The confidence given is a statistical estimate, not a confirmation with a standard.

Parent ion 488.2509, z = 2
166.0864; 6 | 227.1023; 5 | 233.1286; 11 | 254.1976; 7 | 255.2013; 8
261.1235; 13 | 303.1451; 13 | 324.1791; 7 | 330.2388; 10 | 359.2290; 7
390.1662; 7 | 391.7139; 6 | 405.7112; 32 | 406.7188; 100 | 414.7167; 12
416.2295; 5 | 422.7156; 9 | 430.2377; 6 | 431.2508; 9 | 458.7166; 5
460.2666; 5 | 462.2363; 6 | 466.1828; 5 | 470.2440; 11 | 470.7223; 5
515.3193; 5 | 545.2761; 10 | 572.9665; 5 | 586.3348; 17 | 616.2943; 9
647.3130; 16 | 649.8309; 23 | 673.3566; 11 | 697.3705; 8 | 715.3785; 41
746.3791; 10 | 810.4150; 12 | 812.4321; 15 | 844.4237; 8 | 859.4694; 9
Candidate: YPEVALHF
P(correct): 0.99
Modifications: none
Calculated monoisotopic mass: 974.4862 Da
Mass error: +1.1 ppm
Share of listed intensity explained: 58%
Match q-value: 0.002
Protein: Coatomer subunit alpha (COPA, P53621)
Protein positions: 634-641
Organism: Homo sapiens
Order not shown by the fragments: V4-A5
Peak identities:
406.7188 → y7²⁺
715.3785 → y6
405.7112 → b7²⁺
586.3348 → y5
812.4321 → y7
303.1451 → y2
261.1235 → b2
810.4150 → b7
673.3566 → b6
233.1286 → a2
697.3705 → y6-H2O
390.1662 → b3
166.0864 → y1
227.1023 → internal PE
416.2295 → y3

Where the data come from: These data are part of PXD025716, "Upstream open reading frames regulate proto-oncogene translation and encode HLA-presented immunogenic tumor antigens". Source organism: Homo sapiens. The sample: material: CD34-enriched hematopoietic progenitor cells from mobilized blood; clinical group: benign (no hematological malignancy); extract: HLA class I peptides (W6/32 immunoaffinity); method: nano-LC-MS/MS, Orbitrap Fusion Lumos, CID, positive. Enzyme field: none; sample not digested. How were the ions fragmented? By CID.